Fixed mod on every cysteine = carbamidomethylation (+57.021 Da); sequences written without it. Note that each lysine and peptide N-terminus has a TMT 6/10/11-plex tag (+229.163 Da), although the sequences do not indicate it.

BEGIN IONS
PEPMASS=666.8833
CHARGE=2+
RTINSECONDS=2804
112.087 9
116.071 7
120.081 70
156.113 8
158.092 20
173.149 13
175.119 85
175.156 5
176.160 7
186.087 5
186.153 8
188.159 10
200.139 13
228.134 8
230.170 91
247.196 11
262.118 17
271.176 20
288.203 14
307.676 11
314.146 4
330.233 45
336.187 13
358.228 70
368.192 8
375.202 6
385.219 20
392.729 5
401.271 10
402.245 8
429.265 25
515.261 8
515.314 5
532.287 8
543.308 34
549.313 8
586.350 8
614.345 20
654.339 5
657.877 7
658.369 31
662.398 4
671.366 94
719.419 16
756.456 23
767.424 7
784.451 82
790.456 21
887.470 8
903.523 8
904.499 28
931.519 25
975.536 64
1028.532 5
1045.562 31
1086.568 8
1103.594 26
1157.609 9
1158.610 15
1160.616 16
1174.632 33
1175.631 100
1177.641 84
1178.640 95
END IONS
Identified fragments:
175.119: y1
288.203: y2
402.245: y3
549.313: y4
662.398: y5
719.419: y6
790.456: y7
904.499: y8
975.536: y9
358.228: b1
429.265: b2
543.308: b3
614.345: b4
671.366: b5
784.451: b6
931.519: b7
1045.562: b8
158.092: y1-NH3
271.176: y2-NH3
385.219: y3-NH3
532.287: y4-NH3
887.470: y8-NH3
654.339: b5-NH3
767.424: b6-NH3
1028.532: b8-NH3
330.233: a1
401.271: a2
515.314: a3
586.350: a4
756.456: a6
903.523: a7
657.877: precursor-H2O++
658.369: precursor-NH3++
186.087: int. AN
200.139: int. NL-CO
228.134: int. NL
262.118: int. FN
314.146: int. ANAG
375.202: int. LFN
112.087: imm R-NH3
120.081: imm F
230.170: whole tag
Ranking: {"QANAGLFNLR": "99%"}
PTMs: only the fixed ones | Chemical formula: C56[13C]4H98N17[15N]O16 | Cleavages seen: 9 of 9 | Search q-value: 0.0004 | Protein match: Thimet oligopeptidase (Thop1, P24155) | Neutral mass: 1331.752 Da | Residues the ladder does not order: none

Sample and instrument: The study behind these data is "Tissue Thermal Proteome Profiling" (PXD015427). In terms of species, the sample is from Rattus norvegicus. The peptides come from proteins digested with trypsin. The instrument was Q Exactive, and the fragmentation method was HCD.